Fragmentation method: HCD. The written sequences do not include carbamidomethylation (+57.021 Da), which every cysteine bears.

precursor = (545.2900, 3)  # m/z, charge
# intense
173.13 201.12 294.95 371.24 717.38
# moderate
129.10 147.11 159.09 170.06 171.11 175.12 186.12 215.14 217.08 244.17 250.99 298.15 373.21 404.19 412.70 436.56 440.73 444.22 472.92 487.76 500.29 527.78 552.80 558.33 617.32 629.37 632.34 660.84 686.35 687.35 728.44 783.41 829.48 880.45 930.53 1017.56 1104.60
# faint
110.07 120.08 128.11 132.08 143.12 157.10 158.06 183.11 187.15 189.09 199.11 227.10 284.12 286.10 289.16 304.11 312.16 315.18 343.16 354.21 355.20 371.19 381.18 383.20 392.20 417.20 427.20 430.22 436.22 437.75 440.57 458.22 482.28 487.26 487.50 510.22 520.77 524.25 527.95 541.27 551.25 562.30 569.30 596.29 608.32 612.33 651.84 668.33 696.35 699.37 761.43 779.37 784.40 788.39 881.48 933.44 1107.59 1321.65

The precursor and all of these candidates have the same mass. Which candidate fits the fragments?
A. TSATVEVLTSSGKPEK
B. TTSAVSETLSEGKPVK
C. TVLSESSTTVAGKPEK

Result: C, TVLSESSTTVAGKPEK. Compare the matched b and y ions: 4 for A, 1 for B and 15 for C.

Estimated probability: 90%
Fragment ions:
173.13	a2
201.12	b2
717.38	y14++
629.37	y6
660.84	y13++
373.21	y3
500.29	y10-H2O++
129.10	y1-H2O
1104.60	y11
558.33	y5
728.44	y7
186.12	int GK
930.53	y9
617.32	b6
147.11	y1
552.80	y11++
171.11	int VA
829.48	y8
217.08	int SE
1017.56	y10
651.84	y13-H2O++
304.11	int SES
354.21	int AGKP
143.12	int VA-CO
355.20	y3-H2O
315.18	y6++
183.11	b2-H2O
189.09	int ST
199.11	int PE-CO
417.20	int LSES
608.32	y12-H2O++
286.10	int SES-H2O
227.10	int PE
612.33	y6-NH3